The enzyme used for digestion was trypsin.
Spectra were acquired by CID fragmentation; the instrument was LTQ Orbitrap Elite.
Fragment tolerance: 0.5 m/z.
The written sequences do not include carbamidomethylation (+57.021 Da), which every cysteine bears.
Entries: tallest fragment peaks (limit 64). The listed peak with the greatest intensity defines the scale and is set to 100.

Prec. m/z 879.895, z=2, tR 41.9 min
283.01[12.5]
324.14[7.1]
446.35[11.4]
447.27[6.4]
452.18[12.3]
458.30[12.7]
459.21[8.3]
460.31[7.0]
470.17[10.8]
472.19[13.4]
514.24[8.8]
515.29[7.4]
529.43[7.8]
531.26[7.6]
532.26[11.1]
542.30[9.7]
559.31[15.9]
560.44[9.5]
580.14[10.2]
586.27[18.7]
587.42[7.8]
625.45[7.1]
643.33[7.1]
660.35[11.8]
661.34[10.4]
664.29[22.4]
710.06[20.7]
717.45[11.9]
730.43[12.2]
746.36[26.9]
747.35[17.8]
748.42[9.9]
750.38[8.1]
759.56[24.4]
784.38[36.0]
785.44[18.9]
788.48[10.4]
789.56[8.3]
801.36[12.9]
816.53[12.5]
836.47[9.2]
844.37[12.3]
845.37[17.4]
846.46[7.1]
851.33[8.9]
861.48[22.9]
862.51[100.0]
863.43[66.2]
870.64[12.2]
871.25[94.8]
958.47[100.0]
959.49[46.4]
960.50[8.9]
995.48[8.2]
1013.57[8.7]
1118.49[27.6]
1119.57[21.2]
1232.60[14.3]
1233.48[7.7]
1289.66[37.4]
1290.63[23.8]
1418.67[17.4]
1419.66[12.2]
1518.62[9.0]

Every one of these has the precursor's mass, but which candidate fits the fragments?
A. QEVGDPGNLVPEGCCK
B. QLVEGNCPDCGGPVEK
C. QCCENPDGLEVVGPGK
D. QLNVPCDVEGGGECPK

B, namely QLVEGNCPDCGGPVEK. In terms of matched b and y ions, the counts are 2 for A, 16 for B, 1 for C and 1 for D.

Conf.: 0.99
Identified fragments:
- 324.14: b3-NH3
- 452.18: b4-H2O
- 470.17: b4
- 472.19: y4
- 529.43: y5
- 586.27: y6
- 587.42: y6+i
- 710.06: y13^2
- 746.36: y7
- 759.56: y14^2
- 784.38: b7-NH3
- 785.44: b7-NH3+i
- 801.36: b7
- 844.37: y8-NH3
- 861.48: y8
- 871.25: parent-H2O^2
- 958.47: y9
- 959.49: y9+i
- 995.48: b9-H2O
- 1013.57: b9
- 1118.49: y10
- 1119.57: y10+i
- 1232.60: y11
- 1233.48: y11+i
- 1289.66: y12
- 1290.63: y12+i
- 1418.67: y13
- 1419.66: y13+i